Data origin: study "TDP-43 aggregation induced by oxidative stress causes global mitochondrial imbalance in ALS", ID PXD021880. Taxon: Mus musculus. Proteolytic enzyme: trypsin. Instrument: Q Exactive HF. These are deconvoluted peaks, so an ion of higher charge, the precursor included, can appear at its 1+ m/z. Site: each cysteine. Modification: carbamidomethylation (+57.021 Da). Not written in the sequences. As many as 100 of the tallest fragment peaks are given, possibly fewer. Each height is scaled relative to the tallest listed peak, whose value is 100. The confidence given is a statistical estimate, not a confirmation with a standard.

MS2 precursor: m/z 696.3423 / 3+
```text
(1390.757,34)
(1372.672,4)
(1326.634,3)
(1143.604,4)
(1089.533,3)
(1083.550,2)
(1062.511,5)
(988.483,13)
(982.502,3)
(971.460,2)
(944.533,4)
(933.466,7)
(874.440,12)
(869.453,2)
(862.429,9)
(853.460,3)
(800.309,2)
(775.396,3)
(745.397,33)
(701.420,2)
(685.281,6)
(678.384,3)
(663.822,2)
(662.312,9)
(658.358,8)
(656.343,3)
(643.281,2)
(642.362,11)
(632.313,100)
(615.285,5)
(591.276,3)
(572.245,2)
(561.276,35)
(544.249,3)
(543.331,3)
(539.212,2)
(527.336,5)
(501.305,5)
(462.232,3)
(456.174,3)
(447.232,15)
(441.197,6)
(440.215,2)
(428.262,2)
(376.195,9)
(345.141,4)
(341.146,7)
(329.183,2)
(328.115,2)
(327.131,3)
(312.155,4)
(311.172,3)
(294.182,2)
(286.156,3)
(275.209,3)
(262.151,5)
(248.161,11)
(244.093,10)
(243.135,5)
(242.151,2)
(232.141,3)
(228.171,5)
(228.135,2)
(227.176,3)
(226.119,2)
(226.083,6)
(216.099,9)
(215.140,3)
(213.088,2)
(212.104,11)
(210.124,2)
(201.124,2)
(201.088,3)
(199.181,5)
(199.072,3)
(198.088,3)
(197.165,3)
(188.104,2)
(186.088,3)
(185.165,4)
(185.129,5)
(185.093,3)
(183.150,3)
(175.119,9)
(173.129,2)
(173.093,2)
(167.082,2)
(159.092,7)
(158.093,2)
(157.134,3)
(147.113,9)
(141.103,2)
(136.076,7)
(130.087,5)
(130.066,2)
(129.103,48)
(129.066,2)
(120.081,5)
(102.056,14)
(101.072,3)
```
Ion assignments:
  102.06 E immonium
  158.09 y(1)-NH3
  159.09 W immonium
  175.12 y(1)
  228.17 b(2)
  262.15 y(2)
  327.13 internal-DPN
  341.15 internal-PNE
  345.14 internal-NET
  376.20 y(3)
  440.22 internal-LDPN
  447.23 y(4)
  456.17 internal-DPNE
  543.33 b(4)
  544.25 y(5)-NH3
  561.28 y(5)
  615.29 y(6)-NH3
  632.31 y(6)
  658.36 b(5)
  685.28 internal-PNETNE
  745.40 y(7)
  869.45 b(7)
  874.44 y(8)
  971.46 y(9)-NH3
  988.48 y(9)
  1089.53 y(10)
Top candidate: KVW(ox)LDPNETNEIANANSR - uncertain or KVWLDP(ox)NETNEIANANSR - outside chance
The fragments leave the site open.